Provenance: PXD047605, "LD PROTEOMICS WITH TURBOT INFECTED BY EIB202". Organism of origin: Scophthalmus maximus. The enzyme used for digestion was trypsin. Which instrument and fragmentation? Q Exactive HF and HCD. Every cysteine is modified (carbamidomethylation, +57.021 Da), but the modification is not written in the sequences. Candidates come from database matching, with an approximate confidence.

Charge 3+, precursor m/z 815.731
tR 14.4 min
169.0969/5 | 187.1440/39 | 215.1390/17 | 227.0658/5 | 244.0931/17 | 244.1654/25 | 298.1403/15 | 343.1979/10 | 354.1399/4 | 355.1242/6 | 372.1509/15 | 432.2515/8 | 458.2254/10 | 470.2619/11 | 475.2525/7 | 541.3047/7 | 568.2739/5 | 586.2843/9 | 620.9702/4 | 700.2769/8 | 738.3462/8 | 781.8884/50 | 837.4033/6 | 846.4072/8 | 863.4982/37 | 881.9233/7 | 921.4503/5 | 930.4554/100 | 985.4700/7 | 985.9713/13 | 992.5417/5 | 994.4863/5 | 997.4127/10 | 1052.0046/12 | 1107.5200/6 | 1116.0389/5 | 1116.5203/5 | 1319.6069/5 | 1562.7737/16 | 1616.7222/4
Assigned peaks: 244.1654 [y2+ +PK], 470.2619 [y4+ +PE], 863.4982 [y8+], 432.2515 [y8++], 992.5417 [y9+ +E], 1562.7737 [y14+], 781.8884 [y14++], 846.4072 [y15++ +E], 881.9233 [y16++ +A], 930.4554 [y17++ +P], 994.4863 [y18++ +Q], 1052.0046 [y19++ +D], 215.1390 [b2+ +TL], 343.1979 [b3+ +Q], 458.2254 [b4+ +D], 586.2843 [b5+ +Q], 837.4033 [y15-H2O++], 921.4503 [y17-H2O++], 985.9713 [y18-NH3++], 1107.5200 [y20-NH3++], 568.2739 [b5-H2O+], 187.1440 [a2+], 169.0969 [internal PA], 244.0931 [internal QD], 298.1403 [internal PAE], 372.1509 [internal QDQ], 700.2769 [internal PESEQE]
Sequence: TLQDQPAEPESEQEPPKAPEPK (confident, 99%)
Calculated mass: 2444.1707 Da | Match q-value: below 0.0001